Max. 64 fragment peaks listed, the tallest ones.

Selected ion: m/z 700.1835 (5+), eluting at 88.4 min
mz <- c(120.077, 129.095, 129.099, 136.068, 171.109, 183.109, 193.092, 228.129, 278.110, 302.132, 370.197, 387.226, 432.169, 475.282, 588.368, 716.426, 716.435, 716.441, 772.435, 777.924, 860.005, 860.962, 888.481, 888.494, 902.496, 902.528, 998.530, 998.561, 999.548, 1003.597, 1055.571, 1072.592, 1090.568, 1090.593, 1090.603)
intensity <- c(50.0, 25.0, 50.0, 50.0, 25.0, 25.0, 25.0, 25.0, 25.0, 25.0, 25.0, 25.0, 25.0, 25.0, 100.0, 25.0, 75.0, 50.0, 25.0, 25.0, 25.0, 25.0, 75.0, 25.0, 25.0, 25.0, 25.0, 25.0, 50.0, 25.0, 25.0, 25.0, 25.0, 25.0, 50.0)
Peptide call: TAEIKHARLAM[Oxidation]VSFFGYGVQALSTGEGALGSLAK (confidence 60%)
Precursor neutral mass: 3495.881 Da
Fragment assignments: 588.368 y6, 888.481 b16^2, 278.110 GYG internal, 302.132 b3, 475.282 y5, 716.426 y8, 902.496 y10, 1090.568 y12

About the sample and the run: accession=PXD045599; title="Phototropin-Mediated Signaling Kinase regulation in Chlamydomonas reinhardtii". Organism of origin: Chlamydomonas reinhardtii. Protease: trypsin. MS used: TripleTOF 5600.